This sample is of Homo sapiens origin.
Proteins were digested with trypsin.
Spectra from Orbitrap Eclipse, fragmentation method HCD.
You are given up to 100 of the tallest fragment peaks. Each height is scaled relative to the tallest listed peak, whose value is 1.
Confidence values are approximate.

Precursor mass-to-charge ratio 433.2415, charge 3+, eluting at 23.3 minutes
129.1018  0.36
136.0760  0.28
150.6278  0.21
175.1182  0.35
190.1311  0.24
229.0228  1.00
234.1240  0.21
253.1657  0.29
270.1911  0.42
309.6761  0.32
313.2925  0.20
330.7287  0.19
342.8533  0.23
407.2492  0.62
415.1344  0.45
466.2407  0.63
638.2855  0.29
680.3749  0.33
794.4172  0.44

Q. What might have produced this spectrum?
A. LRHPNTIQYR
Certainty: 0.99
Next best: none

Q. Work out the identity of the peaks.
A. 175.1182 y1; 466.2407 y3; 680.3749 y5; 794.4172 y6; 270.1911 b2; 407.2492 b3; 309.6761 b5++; 253.1657 b2-NH3; 136.0760 imm(Y)

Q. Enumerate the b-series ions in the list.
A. b2, b3 and b5.